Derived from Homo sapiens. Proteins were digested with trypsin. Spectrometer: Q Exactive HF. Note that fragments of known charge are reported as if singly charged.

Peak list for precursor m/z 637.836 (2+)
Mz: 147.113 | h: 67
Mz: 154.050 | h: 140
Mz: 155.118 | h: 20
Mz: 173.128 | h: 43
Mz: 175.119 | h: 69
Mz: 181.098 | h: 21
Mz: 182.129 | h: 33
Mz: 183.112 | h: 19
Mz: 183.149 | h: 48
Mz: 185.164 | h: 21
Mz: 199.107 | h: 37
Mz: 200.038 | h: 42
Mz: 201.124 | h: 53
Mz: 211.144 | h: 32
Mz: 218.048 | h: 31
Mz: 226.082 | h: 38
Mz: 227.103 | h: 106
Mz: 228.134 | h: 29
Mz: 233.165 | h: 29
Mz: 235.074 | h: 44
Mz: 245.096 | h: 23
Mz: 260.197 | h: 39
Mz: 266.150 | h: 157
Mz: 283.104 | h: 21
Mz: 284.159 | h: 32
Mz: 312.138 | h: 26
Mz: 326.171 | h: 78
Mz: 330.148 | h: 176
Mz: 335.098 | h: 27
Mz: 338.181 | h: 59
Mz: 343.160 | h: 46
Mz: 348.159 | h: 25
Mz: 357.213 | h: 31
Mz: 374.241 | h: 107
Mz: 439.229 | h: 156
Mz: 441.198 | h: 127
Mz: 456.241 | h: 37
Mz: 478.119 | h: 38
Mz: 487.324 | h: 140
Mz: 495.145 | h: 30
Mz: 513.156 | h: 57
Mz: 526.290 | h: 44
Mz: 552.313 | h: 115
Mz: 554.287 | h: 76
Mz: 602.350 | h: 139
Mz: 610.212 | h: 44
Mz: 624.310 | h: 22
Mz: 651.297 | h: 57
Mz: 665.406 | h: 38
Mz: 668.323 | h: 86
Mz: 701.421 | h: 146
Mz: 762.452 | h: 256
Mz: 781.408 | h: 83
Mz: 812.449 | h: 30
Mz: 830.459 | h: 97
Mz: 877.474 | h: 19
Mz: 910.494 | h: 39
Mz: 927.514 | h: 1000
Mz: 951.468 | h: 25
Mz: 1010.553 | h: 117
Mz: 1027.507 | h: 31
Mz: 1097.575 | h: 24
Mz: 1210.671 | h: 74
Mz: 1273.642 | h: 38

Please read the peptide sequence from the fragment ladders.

The precursor at m/z 637.836 with charge 2+ has a neutral mass of 1273.657 Da.

y series | from C-terminus | start H2O + H+ (19.018):
y1 147.113: +128.095 = K
y2 260.197: +113.084 = L/I
y3 374.241: +114.044 = N
y4 487.324: +113.083 = L/I
y5 602.350: +115.026 = D
y6 701.421: +99.071 = V
y7 830.459: +129.038 = E
y8 927.514: +97.055 = P
End of the y ladder to MH+: 347.15 = residues not identified by this step

b series, read from the N-terminus, starting from a proton (1.007):
b2 201.124: +200.117 = perhaps L/I + S, or T + V (order unknown)
b3 348.159: +147.035 = M(+15.99)

Putting the steps together: (200.117 Da)M[+15.9949]PEVDLNLK. This is not a full sequence. Leu and Ile weigh the same, so both are written L.

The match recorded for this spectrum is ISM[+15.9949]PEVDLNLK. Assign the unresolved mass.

IS weighs 200.116, for the gap of 200.117.
Calculated mass 1273.659 Da; observed 1273.657 Da.

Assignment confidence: firm, 98%
Fragment annotation:
147.11 → y_1+
260.20 → y_2+
374.24 → y_3+
487.32 → y_4+
602.35 → y_5+
701.42 → y_6+
830.46 → y_7+
927.51 → y_8+
201.12 → b_2+
348.16 → b_3+
357.21 → y_3-NH3+
812.45 → y_7-H2O+
910.49 → y_8-NH3+
1010.55 → y_9-CH4SO+
183.11 → b_2-H2O+
284.16 → b_3-CH4SO+
330.15 → b_3-H2O+
173.13 → a_2+
199.11 → internal PE-CO
227.10 → internal PE
228.13 → internal LN
235.07 → internal SM[+15.9949]
245.10 → internal M[+15.9949]P
326.17 → internal PEV
343.16 → internal DLN
441.20 → internal PEVD
554.29 → internal PEVDL
668.32 → internal PEVDLN